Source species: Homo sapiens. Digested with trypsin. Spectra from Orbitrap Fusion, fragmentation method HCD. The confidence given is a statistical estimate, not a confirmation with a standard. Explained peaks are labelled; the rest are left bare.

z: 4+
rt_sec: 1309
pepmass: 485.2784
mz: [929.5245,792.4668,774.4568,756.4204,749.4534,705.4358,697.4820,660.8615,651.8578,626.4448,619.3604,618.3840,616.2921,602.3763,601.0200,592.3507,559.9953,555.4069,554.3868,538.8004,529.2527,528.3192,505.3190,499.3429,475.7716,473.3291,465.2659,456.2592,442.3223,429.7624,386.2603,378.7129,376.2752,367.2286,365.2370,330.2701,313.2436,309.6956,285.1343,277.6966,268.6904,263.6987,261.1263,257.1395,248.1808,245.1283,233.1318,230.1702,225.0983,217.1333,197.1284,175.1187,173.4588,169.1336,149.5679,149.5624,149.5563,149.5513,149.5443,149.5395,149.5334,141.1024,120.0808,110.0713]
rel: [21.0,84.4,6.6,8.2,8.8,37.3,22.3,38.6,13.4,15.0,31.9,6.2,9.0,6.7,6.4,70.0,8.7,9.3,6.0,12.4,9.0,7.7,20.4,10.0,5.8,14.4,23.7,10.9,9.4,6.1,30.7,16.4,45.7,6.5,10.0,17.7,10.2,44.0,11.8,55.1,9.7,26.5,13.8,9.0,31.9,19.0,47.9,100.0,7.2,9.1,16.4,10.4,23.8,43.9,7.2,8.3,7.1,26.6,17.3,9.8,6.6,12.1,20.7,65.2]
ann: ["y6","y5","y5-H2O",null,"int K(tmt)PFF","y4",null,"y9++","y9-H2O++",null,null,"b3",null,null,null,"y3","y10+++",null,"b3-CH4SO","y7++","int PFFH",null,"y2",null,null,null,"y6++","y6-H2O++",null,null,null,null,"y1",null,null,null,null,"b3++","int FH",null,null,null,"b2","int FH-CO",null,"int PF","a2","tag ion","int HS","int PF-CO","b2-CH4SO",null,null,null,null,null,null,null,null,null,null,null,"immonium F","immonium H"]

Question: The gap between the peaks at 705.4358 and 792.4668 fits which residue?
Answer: The residue matching the gap of 87.0310 is serine (S), residue mass 87.0320.

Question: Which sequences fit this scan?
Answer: M(ox)IK(tmt)PFFHSLSEK(tmt)
Assignment confidence: 0.99

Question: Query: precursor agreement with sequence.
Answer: The computed m/z is 485.2785; the error is therefore -0.3 ppm.